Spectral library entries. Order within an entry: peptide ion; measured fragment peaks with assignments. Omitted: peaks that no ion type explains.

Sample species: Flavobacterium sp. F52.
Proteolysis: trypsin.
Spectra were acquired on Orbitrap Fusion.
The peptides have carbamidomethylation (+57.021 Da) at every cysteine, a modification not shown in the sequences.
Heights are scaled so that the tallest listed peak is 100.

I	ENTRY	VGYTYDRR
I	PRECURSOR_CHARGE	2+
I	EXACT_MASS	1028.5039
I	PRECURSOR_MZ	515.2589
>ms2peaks
(313.211) 9 (y2-H2O) | (314.194) 13 (y2-NH3) | (320.160) 10 (b3) | (322.140) 9 (int(GYT)) | (331.219) 73 (y2) | (355.682) 12 (y5(2+)) |
(380.145) 10 (int(TYD)) | (421.206) 11 (b4) | (429.219) 12 (y3-NH3) | (437.212) 24 (y6(2+)) | (446.249) 7 (y3) | (465.724) 70 (y7(2+)) |
(506.253) 23 (precursor-H2O(2+)) | (506.751) 25 (precursor-H2O(2+) iso1) | (536.245) 8 (int(TYDR)) | (592.281) 43 (y4-NH3) | (609.308) 18 (y4) | (692.342) 13 (y5-H2O) |
(693.329) 77 (y5-NH3) | (699.295) 23 (b6) | (710.356) 22 (y5) | (855.397) 24 (b7) | (856.393) 32 (y6-NH3) | (912.430) 13 (y7-H2O) |
(913.413) 100 (y7-NH3) | (930.439) 32 (y7)
Chance of being right: 0.99

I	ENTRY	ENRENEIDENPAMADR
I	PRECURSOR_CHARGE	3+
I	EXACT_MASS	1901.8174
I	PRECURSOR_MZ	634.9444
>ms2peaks
(330.662) 16 (y6(2+)) | (359.122) 8 (int(DEN)) | (361.182) 6 (y3) | (386.663) 5 (b6(2+)) | (387.682) 7 (y7(2+)) | (492.222) 24 (y4) |
(500.723) 12 (b8(2+)) | (556.230) 6 (b9-H2O(2+)) | (563.260) 27 (y5) | (565.241) 15 (b9(2+)) | (613.254) 4 (b10-H2O(2+)) | (622.260) 8 (b10(2+)) |
(629.269) 35 (precursor-NH3(3+)) | (660.312) 100 (y6) | (670.789) 5 (b11(2+)) | (754.309) 9 (b6-H2O) | (755.294) 4 (b6-NH3) | (772.320) 51 (b6) |
(774.355) 19 (y7) | (885.406) 14 (b7) | (1000.431) 12 (b8) | (1018.425) 7 (y9) | (1129.474) 5 (b9) | (1243.518) 6 (b10)
Chance of being right: 0.99

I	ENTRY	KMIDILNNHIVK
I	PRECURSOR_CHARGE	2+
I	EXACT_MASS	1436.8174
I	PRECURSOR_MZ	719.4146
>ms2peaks
(373.224) 24 (b3) | (488.248) 24 (b4) | (531.772) 28 (b9-NH3(2+)) | (583.331) 17 (b5-H2O) | (596.825) 26 (b10(2+)) | (610.362) 20 (y5) |
(646.360) 40 (b11(2+)) | (646.862) 100 (y11-NH3(2+)) | (655.370) 38 (y11(2+)) | (710.401) 47 (precursor-H2O(2+)) | (710.899) 61 (precursor-NH3(2+)) | (711.402) 80 (precursor-NH3(2+) iso1) |
(714.427) 20 (b6) | (724.408) 41 (y6) | (837.493) 71 (y7) | (950.585) 30 (y8) | (1178.688) 19 (y10) | (1179.696) 20 (y10 iso1)
Chance of being right: 0.99

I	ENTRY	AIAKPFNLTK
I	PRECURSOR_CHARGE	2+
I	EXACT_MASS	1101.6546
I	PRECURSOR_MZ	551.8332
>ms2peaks
(248.164) 5 (y2) | (359.171) 20 (int(PFN)) | (360.208) 3 (y6(2+)) | (361.243) 3 (y3) | (415.734) 2 (y7-NH3(2+)) | (424.255) 3 (y7(2+)) |
(444.257) 9 (int(AKPF)) | (459.774) 4 (y8(2+)) | (472.253) 7 (int(PFNL)) | (475.284) 7 (y4) | (516.316) 4 (y9(2+)) | (573.300) 12 (int(PFNLT)) |
(622.352) 10 (y5) | (701.394) 6 (y6-H2O) | (702.382) 7 (y6-NH3) | (719.404) 100 (y6) | (742.418) 11 (b7) | (827.512) 2 (a8) |
(830.469) 4 (y7-NH3) | (847.502) 18 (y7) | (855.512) 4 (b8) | (900.524) 2 (y8-H2O) | (901.517) 2 (y8-NH3) | (918.537) 36 (y8)
Chance of being right: 0.99

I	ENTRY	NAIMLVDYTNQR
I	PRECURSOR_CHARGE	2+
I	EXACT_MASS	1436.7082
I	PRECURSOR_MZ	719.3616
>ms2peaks
(271.178) 11 (a3) | (299.174) 59 (b3) | (417.219) 12 (y3) | (430.208) 27 (b4) | (518.264) 15 (y4) | (543.297) 23 (b5) |
(681.327) 31 (y5) | (796.356) 91 (y6) | (877.412) 6 (y7-H2O) | (895.426) 100 (y7) | (1008.507) 47 (y8) | (1139.547) 67 (y9)
Chance of being right: 0.99